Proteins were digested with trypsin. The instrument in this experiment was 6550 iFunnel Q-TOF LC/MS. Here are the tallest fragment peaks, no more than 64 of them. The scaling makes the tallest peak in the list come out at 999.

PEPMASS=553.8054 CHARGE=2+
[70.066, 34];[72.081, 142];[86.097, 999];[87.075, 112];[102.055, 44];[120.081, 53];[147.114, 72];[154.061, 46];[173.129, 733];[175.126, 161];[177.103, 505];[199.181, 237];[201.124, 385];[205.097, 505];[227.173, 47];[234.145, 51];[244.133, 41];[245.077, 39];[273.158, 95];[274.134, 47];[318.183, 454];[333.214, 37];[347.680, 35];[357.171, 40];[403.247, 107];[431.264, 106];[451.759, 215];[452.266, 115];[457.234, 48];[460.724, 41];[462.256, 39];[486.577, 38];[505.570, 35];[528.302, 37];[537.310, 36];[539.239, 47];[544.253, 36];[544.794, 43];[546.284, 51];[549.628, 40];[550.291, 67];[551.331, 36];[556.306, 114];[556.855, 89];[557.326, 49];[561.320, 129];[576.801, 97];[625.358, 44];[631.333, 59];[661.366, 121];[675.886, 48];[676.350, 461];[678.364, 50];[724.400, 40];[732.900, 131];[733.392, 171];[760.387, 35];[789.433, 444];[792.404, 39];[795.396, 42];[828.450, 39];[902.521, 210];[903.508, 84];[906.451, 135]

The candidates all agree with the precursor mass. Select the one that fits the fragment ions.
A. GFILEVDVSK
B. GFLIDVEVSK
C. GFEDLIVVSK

Choice B, GFLIDVEVSK. The b and y ions that match come to 10 for A, 13 for B and 6 for C.

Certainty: very high
Ions assigned: 72.081 (immonium V), 86.097 (immonium L/I), 102.055 (immonium E), 120.081 (immonium F), 147.114 (y1+), 177.103 (a2+), 199.181 (internal LI-CO), 205.097 (b2+), 227.173 (internal LI), 234.145 (y2+), 318.183 (b3+), 333.214 (y3+), 431.264 (b4+), 451.759 (y8++), 462.256 (y4+), 544.794 (p-H2O++), 546.284 (b5+), 561.320 (y5+), 676.350 (y6+), 789.433 (y7+), 902.521 (y8+)